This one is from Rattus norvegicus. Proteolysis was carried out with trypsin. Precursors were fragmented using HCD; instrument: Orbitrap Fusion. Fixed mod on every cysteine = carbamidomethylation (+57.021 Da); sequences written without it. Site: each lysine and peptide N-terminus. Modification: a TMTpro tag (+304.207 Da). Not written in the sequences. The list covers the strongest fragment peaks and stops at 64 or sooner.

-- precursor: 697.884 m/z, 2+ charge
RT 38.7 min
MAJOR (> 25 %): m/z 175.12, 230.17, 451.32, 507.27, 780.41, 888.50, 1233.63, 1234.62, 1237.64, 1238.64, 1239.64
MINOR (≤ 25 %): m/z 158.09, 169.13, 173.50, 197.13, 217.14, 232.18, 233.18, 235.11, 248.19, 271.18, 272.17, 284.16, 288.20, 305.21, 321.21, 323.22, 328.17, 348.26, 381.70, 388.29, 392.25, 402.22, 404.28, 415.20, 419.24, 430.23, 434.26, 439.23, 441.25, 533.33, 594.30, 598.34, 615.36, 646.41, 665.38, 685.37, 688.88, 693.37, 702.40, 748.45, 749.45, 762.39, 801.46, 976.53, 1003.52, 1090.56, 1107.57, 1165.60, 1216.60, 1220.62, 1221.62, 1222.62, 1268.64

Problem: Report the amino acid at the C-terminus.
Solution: Arginine (R)

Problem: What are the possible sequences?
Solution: SDSVSPVMIR, 0.99

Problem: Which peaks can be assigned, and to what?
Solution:
  158.09 y1-NH3
  175.12 y1
  271.18 y2-NH3
  284.16 internal-VSP
  288.20 y2
  305.21 tag ion
  328.17 internal-PVM
  392.25 b1
  402.22 y3-NH3
  415.20 internal-SPVM
  419.24 y3
  441.25 internal-PVMI
  507.27 b2
  594.30 b3
  598.34 y5-NH3
  615.36 y5
  665.38 a4
  685.37 y6-NH3
  688.88 precursor-H2O++
  693.37 b4
  702.40 y6
  762.39 b5-H2O
  780.41 b5
  801.46 y7
  888.50 y8
  976.53 b7
  1003.52 y9
  1107.57 b8

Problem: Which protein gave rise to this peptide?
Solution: Ubiquitin carboxyl-terminal hydrolase 19 (Usp19, Q6J1Y9), residues 279 to 288.

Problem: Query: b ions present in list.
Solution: b1, b2, b3, b4, b5, b7 and b8.